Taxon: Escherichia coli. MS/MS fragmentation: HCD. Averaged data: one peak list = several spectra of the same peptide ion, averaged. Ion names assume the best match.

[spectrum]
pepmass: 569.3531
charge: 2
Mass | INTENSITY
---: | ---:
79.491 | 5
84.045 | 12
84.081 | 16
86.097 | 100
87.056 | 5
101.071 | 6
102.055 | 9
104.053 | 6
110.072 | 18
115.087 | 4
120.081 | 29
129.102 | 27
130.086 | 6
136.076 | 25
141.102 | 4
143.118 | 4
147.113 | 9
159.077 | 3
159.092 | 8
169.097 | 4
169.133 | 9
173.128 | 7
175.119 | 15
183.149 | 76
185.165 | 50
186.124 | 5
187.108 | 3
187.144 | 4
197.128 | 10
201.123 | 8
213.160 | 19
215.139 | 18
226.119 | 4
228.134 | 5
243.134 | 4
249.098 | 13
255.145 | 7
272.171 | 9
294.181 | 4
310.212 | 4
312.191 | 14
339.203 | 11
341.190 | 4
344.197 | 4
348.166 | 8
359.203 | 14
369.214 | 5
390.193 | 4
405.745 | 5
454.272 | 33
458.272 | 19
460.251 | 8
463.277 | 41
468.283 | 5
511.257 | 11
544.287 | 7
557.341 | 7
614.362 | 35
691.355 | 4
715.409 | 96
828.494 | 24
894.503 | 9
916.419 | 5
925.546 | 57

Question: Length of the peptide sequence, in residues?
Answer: Residue count: 11.

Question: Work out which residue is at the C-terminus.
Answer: The residue is arginine (R).

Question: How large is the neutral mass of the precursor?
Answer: The m/z less the proton mass (1.00728), all multiplied by 2, is 1136.692 Da.

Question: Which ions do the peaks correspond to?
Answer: L/I immonium 86.097; int(TG) 159.077; int(VS-H2O) 169.097; y1 175.119; a2 185.165; int(VS) 187.108; int(LT-CO) 187.144; int(LT-H2O) 197.128; b2 213.160; int(LT) 215.139; y2-NH3 255.145; y2 272.171; int(PLT-H2O) 294.181; b3 310.212; int(PLT) 312.191; y3-H2O 341.190; y3 359.203; int(PLTG) 369.214; y8-H2O++ 405.745; y9-H2O++ 454.272; y4 458.272; y9++ 463.277; int(PLTGV) 468.283; y5 557.341; y6 614.362; y7 715.409; y8 828.494; y9 925.546

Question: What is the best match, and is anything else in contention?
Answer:
* VLPLTGVVSPR [99%]